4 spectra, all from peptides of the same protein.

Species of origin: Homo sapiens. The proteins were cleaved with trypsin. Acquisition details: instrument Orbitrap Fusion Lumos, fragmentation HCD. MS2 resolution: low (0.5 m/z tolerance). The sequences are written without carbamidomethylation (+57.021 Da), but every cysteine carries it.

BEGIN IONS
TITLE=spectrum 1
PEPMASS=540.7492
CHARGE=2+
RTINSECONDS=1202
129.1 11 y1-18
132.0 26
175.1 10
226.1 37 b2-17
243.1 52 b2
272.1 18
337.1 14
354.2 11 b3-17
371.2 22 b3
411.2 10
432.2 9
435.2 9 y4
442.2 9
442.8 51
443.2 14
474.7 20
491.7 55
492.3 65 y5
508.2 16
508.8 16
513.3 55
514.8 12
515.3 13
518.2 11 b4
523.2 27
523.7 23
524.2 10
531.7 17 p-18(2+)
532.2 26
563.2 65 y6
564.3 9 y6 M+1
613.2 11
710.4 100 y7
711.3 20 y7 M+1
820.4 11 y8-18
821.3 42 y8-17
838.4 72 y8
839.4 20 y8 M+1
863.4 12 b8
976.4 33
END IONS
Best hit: NQQFAGGCAK (confidence 0.99)

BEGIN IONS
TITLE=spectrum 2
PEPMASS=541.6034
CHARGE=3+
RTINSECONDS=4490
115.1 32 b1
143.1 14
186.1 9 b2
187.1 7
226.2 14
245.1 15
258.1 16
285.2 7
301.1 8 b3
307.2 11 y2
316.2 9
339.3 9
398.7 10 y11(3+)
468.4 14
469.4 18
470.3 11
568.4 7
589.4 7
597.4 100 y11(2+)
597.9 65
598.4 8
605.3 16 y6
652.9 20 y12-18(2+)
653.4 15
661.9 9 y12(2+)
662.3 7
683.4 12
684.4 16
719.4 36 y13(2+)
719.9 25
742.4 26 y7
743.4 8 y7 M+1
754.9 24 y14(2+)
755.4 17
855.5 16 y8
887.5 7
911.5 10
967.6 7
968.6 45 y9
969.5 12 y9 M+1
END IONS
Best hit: [Carbamyl]-AADEPQLLHGAGICK (confidence 0.85)

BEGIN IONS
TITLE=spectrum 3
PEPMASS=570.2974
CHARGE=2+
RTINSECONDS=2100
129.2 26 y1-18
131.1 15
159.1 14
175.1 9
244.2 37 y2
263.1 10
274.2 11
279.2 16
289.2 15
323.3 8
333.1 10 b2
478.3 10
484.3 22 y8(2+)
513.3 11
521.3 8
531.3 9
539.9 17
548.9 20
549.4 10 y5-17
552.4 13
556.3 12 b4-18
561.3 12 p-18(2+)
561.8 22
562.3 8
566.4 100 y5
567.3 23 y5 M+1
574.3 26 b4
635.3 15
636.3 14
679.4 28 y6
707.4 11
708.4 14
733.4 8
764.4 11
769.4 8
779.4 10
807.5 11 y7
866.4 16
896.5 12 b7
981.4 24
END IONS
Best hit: [Carbamyl]-ECKLPPQPK (confidence 0.85)

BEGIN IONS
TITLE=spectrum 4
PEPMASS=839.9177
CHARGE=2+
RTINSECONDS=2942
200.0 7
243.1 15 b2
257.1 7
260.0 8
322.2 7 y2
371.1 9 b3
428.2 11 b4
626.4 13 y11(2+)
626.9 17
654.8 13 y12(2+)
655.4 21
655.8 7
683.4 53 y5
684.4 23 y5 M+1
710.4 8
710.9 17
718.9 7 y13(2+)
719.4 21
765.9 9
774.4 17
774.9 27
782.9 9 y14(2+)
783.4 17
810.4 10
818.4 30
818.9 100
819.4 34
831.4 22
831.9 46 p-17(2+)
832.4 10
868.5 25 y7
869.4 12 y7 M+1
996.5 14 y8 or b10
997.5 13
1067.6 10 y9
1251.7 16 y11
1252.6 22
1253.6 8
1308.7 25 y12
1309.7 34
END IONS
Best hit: [Carbamyl]-AQQGPSAQGKPTYFR (confidence 0.85)

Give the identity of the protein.
Protein lin-28 homolog A (LIN28A, Q9H9Z2).

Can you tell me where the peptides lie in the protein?
NQQFAGGCAK (6-15), AADEPQLLHGAGICK (31-45), ECKLPPQPK (151-159), AQQGPSAQGKPTYFR (178-192).

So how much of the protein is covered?
They cover 49 of 209 residues (23%).